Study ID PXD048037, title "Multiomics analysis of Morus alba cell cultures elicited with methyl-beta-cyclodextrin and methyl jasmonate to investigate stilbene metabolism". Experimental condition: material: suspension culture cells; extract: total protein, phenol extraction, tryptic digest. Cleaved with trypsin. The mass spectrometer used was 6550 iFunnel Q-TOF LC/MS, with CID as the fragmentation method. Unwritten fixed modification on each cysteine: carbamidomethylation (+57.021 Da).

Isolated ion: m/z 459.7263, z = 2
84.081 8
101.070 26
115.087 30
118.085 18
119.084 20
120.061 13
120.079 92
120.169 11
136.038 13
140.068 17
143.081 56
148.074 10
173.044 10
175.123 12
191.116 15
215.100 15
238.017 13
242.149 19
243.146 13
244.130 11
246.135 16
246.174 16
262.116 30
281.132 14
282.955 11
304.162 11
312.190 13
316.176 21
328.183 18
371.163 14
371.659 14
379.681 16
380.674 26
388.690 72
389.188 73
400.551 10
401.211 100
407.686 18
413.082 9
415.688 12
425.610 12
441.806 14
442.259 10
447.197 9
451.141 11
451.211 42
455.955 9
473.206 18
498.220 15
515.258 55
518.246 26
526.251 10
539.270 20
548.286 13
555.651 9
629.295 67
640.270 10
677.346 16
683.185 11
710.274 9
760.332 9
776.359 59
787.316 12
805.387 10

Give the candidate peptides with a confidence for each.
AAFNNPER (confident, 98%)

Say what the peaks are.
- y2, 304.162
- y3, 401.211
- y4, 515.258
- y5, 629.295
- y6, 776.359
- y6²⁺, 388.690
- b2, 143.081
- b5, 518.246
- y6-H2O²⁺, 379.681
- y7-NH3²⁺, 415.688
- a2, 115.087
- p-NH3²⁺, 451.211
- int(FN), 262.116
- int(AFNN), 447.197
- imm F, 120.079
- y6²⁺ 13C, 389.188

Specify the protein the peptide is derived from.
Putative DNA repair protein RAD23-4 (L484_008646, W9RXI7, Morus notabilis), residues 344 to 351; it is shared, with other genes numbering 1.